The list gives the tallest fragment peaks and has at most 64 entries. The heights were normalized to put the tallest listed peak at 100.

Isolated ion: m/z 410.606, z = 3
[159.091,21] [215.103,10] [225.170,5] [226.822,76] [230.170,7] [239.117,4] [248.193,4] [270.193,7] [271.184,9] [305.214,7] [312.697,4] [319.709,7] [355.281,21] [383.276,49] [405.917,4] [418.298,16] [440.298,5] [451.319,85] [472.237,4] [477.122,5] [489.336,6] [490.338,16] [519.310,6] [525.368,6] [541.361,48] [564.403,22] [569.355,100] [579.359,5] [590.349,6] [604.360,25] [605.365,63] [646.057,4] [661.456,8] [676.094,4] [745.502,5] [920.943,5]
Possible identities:
#1 RLLWPIK(tmtpro) 0.98
Formula: C54[13C]7H101N13[15N]2O11 | Calculated monoisotopic mass: 1228.7981 Da | Matched intensity: 54% | Bonds covered: 5 of 6 | Source protein: Catalase-peroxidase (katG, A0A150WW11) | Position in protein: 138-144 | Measured neutral mass: 1228.796 Da
What each peak is:
569.355: b4
451.319: y1
383.276: b3
541.361: a4
564.403: y2
159.091: imm. W
355.281: a3
661.456: y3
270.193: b2
305.214: whole tag

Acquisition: Protease: trypsin. The mass spectrometer used for acquisition was Orbitrap Fusion Lumos.